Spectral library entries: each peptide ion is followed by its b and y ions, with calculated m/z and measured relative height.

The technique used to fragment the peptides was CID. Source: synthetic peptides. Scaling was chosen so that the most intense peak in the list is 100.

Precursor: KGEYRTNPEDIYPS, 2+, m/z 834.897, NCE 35
{366.166, 3} y3|{538.262, 1} b9^2+|{595.775, 9} b10^2+
{596.286, 7} y10^2+|{634.331, 3} b5|{652.318, 17} b11^2+
{677.817, 13} y11^2+|{733.849, 100} b12^2+|{735.378, 2} b6
{770.849, 2} y13^2+|{782.376, 13} b13^2+|{820.372, 2} y7
{849.421, 6} b7|{1075.517, 4} b9|{1190.544, 15} b10
{1191.564, 7} y10|{1303.628, 11} b11|{1354.627, 2} y11
{1466.691, 17} b12|{1540.691, 2} y13

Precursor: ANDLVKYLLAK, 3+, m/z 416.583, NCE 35
{147.113, 5} y1|{218.150, 17} y2|{222.663, 6} y4^2+
{301.114, 4} b3|{304.194, 12} y5^2+|{321.184, 26} b6^2+
{331.234, 100} y3|{368.242, 5} y6^2+|{402.716, 8} b7^2+
{444.318, 38} y4|{459.258, 21} b8^2+|{474.318, 42} y8^2+
{513.267, 1} b5|{515.800, 13} b9^2+|{531.832, 53} y9^2+
{551.319, 5} b10^2+|{588.853, 10} y10^2+|{607.381, 51} y5
{641.362, 8} b6|{804.425, 8} b7|{917.509, 2} b8

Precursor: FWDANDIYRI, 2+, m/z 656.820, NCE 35
{288.203, 12} y2|{334.155, 31} b2|{397.214, 1} y6^2+
{449.182, 15} b3|{451.266, 26} y3|{490.246, 3} y8^2+
{520.219, 8} b4|{564.350, 13} y4|{583.285, 20} y9^2+
{591.272, 100} b9^2+|{634.262, 14} b5|{679.377, 7} y5
{749.289, 5} b6|{793.420, 17} y6|{862.373, 6} b7
{864.457, 15} y7|{979.484, 65} y8|{1025.436, 4} b8
{1165.564, 2} y9|{1181.537, 2} b9

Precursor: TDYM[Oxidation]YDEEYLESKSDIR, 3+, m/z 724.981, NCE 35
{217.082, 3} b2|{288.203, 32} y2|{353.198, 1} y6^2+
{380.145, 5} b3|{417.719, 4} y7^2+|{474.261, 4} y8^2+
{490.262, 3} y4|{527.181, 8} b4|{555.793, 4} y9^2+
{618.357, 3} y5|{620.314, 4} y10^2+|{684.836, 7} y11^2+
{690.244, 7} b5|{705.389, 4} y6|{742.349, 27} y12^2+
{805.271, 2} b6|{823.881, 92} y13^2+|{834.432, 2} y7
{842.340, 1} b13^2+|{897.399, 61} y14^2+|{934.313, 21} b7
{943.370, 58} b15^2+|{947.516, 4} y8|{978.930, 100} y15^2+
{999.912, 2} b16^2+|{1036.444, 6} y16^2+|{1063.356, 2} b8
{1226.419, 3} b9|{1239.622, 2} y10|{1339.503, 2} b10
{1468.546, 2} b11

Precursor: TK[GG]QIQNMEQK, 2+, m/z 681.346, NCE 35
{275.171, 11} y2|{344.193, 32} b2|{404.214, 10} y3
{472.251, 29} b3|{535.254, 15} y4|{544.264, 2} b8^2+
{585.336, 46} b4|{608.293, 9} b9^2+|{630.822, 16} y9^2+
{649.297, 58} y5|{713.394, 26} b5|{777.356, 61} y6
{827.437, 8} b6|{890.440, 56} y7|{958.477, 18} b7
{1018.499, 100} y8|{1087.520, 15} b8|{1215.579, 13} b9